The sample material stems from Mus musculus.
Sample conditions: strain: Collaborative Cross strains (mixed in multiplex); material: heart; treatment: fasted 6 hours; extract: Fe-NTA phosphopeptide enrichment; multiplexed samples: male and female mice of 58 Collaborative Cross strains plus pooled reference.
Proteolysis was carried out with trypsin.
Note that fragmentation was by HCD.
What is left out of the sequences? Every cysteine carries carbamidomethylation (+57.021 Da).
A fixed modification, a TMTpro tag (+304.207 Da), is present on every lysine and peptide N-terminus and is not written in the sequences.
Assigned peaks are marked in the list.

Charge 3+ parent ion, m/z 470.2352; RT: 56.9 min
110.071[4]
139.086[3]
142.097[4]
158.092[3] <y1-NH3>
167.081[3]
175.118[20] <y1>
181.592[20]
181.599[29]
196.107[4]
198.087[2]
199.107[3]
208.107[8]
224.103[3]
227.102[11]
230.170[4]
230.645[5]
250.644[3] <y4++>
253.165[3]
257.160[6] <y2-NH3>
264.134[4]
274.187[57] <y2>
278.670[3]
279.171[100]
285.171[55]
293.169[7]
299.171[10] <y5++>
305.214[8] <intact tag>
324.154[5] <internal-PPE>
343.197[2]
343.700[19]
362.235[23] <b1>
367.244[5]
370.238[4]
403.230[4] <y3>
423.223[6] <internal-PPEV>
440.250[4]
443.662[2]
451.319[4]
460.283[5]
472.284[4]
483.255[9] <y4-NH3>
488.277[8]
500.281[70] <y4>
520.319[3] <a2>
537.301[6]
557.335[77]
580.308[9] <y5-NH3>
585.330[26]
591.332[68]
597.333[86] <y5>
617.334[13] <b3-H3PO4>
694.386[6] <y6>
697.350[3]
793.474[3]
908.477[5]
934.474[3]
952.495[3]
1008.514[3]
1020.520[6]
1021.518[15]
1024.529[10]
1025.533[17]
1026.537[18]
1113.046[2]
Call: GWS(+79.97)PPPEVR
Match probability: 0.99
Mods: phosphorylation on S3 | Calculated mass: 1407.6873 Da | Error: -2.5 ppm | Cleavages seen: 7 of 8 | Order not fixed by the main ion series: W2-S3